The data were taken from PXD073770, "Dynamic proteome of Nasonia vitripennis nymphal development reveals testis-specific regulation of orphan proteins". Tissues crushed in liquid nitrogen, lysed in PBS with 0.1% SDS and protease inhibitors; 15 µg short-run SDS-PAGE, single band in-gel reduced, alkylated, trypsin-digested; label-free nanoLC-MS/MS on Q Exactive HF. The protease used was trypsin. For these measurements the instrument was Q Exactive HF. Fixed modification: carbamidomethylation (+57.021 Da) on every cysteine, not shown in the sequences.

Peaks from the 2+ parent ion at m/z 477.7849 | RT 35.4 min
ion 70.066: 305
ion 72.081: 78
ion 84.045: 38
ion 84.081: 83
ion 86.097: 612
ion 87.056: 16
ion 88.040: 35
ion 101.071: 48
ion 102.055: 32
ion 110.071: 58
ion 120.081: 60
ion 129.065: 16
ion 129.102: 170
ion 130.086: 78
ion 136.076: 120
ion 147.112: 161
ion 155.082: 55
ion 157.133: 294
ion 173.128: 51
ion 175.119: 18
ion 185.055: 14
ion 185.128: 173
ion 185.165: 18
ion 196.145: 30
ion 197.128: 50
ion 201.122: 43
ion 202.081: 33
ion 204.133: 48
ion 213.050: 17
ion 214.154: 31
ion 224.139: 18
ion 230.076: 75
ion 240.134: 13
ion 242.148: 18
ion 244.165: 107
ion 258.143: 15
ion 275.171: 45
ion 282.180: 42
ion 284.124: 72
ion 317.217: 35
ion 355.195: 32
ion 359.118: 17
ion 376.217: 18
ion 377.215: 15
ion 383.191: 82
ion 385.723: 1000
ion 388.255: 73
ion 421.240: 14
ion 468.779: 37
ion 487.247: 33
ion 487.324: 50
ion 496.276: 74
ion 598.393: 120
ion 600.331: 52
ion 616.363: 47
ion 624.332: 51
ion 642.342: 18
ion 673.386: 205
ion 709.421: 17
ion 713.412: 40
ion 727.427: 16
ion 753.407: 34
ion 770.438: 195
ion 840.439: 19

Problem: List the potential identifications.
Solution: LAPGEVLQK (0.99)

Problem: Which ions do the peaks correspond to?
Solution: 147.112 [y(1)], 275.171 [y(2)], 388.255 [y(3)], 487.324 [y(4)], 244.165 [y(4) 2+], 616.363 [y(5)], 673.386 [y(6)], 770.438 [y(7)], 385.723 [y(7) 2+], 421.240 [y(8) 2+], 185.128 [b(2)], 282.180 [b(3)], 129.102 [y(1)-H2O], 130.086 [y(1)-NH3], 258.143 [y(2)-NH3], 753.407 [y(7)-NH3], 157.133 [a(2)], 468.779 [precursor-H2O 2+], 155.082 [internal PG], 214.154 [internal LQ-CO], 242.148 [internal LQ], 284.124 [internal PGE], 383.191 [internal PGEV], 496.276 [internal PGEVL], 624.332 [internal PGEVLQ], 70.066 [immonium P], 72.081 [immonium V], 84.045 [immonium E-H2O], 84.081 [immonium K-NH3], 86.097 [immonium L/I], 101.071 [immonium Q], 102.055 [immonium E]

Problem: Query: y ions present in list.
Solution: y1, y2, y3, y4, y5, y6, y7 and y8.